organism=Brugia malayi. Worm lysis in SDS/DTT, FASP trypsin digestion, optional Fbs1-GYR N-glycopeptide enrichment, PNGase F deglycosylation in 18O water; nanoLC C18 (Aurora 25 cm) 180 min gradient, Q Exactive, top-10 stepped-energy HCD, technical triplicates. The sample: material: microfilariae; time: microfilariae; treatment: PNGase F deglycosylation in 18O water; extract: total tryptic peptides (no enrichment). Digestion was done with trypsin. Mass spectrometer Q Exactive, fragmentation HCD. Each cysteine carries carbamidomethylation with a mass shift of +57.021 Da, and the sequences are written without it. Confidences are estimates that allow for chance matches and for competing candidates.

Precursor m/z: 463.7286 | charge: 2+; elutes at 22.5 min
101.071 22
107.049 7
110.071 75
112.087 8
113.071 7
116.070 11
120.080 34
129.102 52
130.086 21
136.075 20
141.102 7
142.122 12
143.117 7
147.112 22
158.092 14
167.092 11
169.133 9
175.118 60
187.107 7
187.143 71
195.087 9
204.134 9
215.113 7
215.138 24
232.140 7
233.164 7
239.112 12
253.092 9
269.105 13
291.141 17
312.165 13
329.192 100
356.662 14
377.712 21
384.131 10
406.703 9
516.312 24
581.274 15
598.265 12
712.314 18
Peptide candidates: {"TIMHDPGR": "almost certain, 99%"}
Chemical formula: C38H63N13O12S
Monoisotopic mass: 925.4440 Da
Share of listed intensity explained: 59%
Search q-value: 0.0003
Protein match: Large ribosomal subunit protein uL2 (Bma-rpl-2, A0A1U7F2U9)
Protein positions: 75-82
Species: Brugia malayi
Precursor neutral mass: 925.443 Da
Order taken from the database: T1-I2, H4-D5
Marked peaks: 175.118: y1, 232.140: y2, 329.192: y3, 581.274: y5, 291.141: y5(2+), 712.314: y6, 356.662: y6(2+), 215.138: b2, 598.265: b5, 158.092: y1-NH3, 215.113: y2-NH3, 312.165: y3-NH3, 187.143: a2, 253.092: HD internal, 269.105: MH internal, 384.131: MHD internal, 110.071: H immonium, 112.087: R-NH3 immonium